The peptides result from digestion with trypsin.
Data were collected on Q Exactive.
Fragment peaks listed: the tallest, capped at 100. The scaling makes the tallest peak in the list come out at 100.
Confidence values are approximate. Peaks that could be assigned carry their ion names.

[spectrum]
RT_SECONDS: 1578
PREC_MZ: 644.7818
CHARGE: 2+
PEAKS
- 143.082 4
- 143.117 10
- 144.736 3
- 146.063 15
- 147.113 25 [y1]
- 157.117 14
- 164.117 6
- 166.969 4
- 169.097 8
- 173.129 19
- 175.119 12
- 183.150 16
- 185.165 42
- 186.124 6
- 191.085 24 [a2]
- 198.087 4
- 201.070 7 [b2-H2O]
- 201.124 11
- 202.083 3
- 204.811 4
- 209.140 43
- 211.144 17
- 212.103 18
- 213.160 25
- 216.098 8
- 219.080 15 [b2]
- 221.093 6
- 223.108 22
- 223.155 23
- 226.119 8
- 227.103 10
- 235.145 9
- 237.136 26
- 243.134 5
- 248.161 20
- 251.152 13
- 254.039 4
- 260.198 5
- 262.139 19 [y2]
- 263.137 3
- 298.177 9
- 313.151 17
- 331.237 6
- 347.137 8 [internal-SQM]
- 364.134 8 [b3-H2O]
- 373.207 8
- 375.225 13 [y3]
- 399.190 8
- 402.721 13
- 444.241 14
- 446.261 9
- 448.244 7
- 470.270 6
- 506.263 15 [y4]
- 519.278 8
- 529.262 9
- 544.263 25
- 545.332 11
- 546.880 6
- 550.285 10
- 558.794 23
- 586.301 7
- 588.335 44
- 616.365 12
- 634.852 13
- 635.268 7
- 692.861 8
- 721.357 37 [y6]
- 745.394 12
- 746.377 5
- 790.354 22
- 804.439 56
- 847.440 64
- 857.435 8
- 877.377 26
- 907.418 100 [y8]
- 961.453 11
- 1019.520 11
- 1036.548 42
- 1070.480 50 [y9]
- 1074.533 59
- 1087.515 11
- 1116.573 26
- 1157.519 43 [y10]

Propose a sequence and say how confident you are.
MSYGESQMLDK, 0.99

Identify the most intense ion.
The ion observed at m/z 907.418 is y8. It represents the last 8 residues (GESQMLDK), charge 1+.